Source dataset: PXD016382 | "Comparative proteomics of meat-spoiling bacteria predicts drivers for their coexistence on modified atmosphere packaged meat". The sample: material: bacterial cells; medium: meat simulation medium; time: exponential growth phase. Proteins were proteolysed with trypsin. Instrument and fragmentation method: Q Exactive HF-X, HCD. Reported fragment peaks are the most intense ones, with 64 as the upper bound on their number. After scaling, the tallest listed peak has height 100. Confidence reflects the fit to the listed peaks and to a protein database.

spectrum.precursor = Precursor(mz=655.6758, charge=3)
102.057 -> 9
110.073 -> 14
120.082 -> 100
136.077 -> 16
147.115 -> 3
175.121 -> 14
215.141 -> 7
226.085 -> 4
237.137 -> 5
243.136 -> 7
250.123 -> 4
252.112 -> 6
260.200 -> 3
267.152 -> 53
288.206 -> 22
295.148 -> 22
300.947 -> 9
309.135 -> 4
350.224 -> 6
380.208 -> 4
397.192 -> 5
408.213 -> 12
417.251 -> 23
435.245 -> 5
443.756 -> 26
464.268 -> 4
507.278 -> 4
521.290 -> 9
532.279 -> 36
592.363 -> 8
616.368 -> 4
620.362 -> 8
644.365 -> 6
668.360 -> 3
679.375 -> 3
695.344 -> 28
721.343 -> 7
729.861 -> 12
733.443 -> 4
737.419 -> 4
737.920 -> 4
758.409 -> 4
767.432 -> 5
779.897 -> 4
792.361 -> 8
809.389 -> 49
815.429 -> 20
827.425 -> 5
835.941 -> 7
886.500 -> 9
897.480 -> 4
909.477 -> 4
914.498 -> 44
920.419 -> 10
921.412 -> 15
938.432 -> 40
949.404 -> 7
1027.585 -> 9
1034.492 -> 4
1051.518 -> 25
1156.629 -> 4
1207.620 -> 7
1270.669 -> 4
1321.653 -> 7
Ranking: {"FFLVHNGVIENYDELR": 0.99}
Elemental formula: C91H133N23O26; Theoretical neutral mass: 1963.9792 Da; Precursor mass error: +13.4 ppm; Matched intensity: 83%; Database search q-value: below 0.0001; Stretches of unproven order: L3-V4
Fragment matches:
* 102.06 = imm E
* 110.07 = imm H
* 120.08 = imm F
* 136.08 = imm Y
* 175.12 = y1+
* 215.14 = IE-CO internal
* 237.14 = VH internal
* 243.14 = IE internal
* 252.11 = HN internal
* 267.15 = a2+
* 288.21 = y2+
* 295.15 = b2+
* 309.14 = HNG internal
* 350.22 = LVH internal
* 417.25 = y3+
* 464.27 = LVHN internal
* 532.28 = y4+
* 616.37 = a5+
* 644.37 = b5+
* 695.34 = y5+
* 721.34 = y12-NH3++
* 729.86 = y12++
* 758.41 = b6+
* 792.36 = y6-NH3+
* 809.39 = y6+
* 815.43 = b7+
* 827.43 = y14-NH3++
* 835.94 = y14++
* 886.50 = a8+
* 897.48 = b8-NH3+
* 909.48 = y15++
* 914.50 = b8+
* 920.42 = y7-H2O+
* 921.41 = y7-NH3+
* 938.43 = y7+
* 1027.59 = b9+
* 1034.49 = y8-NH3+
* 1051.52 = y8+
* 1156.63 = b10+
* 1207.62 = y10+
* 1270.67 = b11+
* 1321.65 = y11+